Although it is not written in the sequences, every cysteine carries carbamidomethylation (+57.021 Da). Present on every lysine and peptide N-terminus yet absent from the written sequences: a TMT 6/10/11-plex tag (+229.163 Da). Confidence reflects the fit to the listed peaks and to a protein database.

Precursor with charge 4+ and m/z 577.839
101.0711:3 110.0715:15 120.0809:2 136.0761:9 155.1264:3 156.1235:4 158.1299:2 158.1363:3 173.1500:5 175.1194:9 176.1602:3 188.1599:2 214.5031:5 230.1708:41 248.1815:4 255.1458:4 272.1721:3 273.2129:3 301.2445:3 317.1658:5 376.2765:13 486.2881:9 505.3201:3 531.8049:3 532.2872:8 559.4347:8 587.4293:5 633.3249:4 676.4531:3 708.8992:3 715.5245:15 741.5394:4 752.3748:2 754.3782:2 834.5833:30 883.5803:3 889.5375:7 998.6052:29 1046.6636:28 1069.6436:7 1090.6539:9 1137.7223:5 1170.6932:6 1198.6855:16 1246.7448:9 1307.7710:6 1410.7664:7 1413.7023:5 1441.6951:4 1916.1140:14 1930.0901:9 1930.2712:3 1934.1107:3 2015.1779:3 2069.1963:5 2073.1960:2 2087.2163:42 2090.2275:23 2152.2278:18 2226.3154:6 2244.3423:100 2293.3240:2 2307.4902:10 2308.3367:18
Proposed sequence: KM[Oxidation]VNDAEPDTKK
Certainty: probable, 90%
Formula: C89[13C]16H178N20[15N]4O30S | Backbone bonds with an ion: 5 of 11 | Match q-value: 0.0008 | From protein: ATP-dependent RNA helicase DDX18 (DDX18, Q9NVP1) | Residues: 116-127 | Order not shown by the fragments: M2-D5, A6-E7, P8-D9, T10-K11
Identified fragments: 230.1708: whole tag | 834.5833: y3 | 998.6052: b5-CH4SO | 1046.6636: y5 | 2308.3367: p | 1198.6855: b7-CH4SO | 715.5245: y2-H2O | 376.2765: y1 | 1246.7448: y7 | 559.4347: a1 | 1410.7664: b9-CH4SO | 1069.6436: b6-CH4SO | 587.4293: b1 | 883.5803: b4-CH4SO | 531.8049: b5++

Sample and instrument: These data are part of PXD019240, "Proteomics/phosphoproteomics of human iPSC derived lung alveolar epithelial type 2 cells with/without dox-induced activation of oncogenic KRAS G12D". Sample organism: Homo sapiens. Proteins were proteolysed with trypsin. MS/MS acquired on Q Exactive HF-X. Fragments with a clear isotope pattern were recalculated as singly charged ions.